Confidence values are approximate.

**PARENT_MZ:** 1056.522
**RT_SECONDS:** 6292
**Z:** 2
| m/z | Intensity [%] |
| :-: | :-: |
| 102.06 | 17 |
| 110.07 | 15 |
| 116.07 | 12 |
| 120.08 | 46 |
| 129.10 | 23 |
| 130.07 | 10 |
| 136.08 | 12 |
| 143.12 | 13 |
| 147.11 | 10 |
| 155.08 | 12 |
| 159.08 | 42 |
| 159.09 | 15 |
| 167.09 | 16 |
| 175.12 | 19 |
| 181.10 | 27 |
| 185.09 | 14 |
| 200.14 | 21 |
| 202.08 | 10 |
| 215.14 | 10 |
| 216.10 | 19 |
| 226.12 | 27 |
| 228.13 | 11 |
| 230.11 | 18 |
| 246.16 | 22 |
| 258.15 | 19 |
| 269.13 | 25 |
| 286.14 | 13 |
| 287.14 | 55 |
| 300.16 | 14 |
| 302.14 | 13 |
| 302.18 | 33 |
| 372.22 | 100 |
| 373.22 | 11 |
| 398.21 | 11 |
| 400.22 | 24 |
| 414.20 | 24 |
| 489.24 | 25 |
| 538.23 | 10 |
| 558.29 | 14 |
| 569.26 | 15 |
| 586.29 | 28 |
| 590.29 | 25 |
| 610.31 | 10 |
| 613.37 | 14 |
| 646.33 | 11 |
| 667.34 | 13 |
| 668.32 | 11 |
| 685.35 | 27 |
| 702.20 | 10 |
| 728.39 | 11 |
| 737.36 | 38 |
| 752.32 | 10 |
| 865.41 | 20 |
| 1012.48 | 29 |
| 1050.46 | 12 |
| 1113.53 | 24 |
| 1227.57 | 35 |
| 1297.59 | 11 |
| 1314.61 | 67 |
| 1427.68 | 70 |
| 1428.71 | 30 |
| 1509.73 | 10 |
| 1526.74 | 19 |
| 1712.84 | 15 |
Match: ATNIE[+57.0215]VLSNTFQFTNEAR
Assignment confidence: 90%
Competing matches: none in contention
Chemical formula: C91H142N26O32; Calculated mass: 2111.0283 Da; Share of listed intensity explained: 68%; Bond coverage: 14 of 17; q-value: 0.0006; Species: Homo sapiens; Neutral mass: 2111.029 Da
Fragment matches:
102.06 → Imm-E
120.08 → Imm-F
155.08 → b2-H2O
175.12 → y1
200.14 → int. NI-CO
202.08 → int. SN
216.10 → int. TN
228.13 → int. NI
246.16 → y2
258.15 → int. E[+57.0215]V-CO
269.13 → b3-H2O
286.14 → int. E[+57.0215]V
287.14 → b3
300.16 → int. IE[+57.0215]
372.22 → a4
400.22 → b4
414.20 → int. NIE[+57.0215]
489.24 → y4
558.29 → a5
569.26 → b5-NH3
586.29 → b5
590.29 → y5
667.34 → b6-H2O
668.32 → b6-NH3
685.35 → b6
737.36 → y6
865.41 → y7
1012.48 → y8
1113.53 → y9
1227.57 → y10
1297.59 → y11-NH3
1314.61 → y11
1427.68 → y12
1509.73 → y13-NH3
1526.74 → y13
1712.84 → y14

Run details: The material is from Homo sapiens. Recorded for this sample: material: CD4+ T helper cells (TH0 culture); treatment: UV crosslinking; extract: oligo-dT RNA interactome capture eluate, RNase treated. Proteolysis: trypsin. Peptides were fragmented with HCD and the spectra were recorded on Q Exactive HF.